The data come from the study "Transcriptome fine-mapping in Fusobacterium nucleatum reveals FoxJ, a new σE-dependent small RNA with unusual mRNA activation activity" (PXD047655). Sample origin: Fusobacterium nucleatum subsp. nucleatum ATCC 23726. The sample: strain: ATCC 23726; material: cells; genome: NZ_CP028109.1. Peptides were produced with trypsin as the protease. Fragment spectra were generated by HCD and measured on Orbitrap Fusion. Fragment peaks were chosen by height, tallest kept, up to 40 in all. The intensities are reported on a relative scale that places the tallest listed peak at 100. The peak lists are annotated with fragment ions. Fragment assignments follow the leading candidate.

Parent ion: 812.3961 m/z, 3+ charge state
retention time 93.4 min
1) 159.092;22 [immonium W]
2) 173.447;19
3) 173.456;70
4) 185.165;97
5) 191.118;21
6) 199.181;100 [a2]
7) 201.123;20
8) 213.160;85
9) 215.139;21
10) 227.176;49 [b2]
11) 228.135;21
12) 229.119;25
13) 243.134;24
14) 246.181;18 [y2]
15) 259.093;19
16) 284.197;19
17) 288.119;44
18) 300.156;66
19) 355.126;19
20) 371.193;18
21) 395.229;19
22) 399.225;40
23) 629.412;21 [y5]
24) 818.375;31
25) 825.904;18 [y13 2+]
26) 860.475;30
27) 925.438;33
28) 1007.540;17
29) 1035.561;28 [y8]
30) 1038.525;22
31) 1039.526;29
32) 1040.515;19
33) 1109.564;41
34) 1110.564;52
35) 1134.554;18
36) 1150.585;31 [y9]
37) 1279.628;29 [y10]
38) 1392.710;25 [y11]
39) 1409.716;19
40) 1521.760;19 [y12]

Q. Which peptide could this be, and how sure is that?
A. ILEENWEELEDYQDRNIVK (0.99)

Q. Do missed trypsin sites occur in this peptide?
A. Uncut after R15; total 1.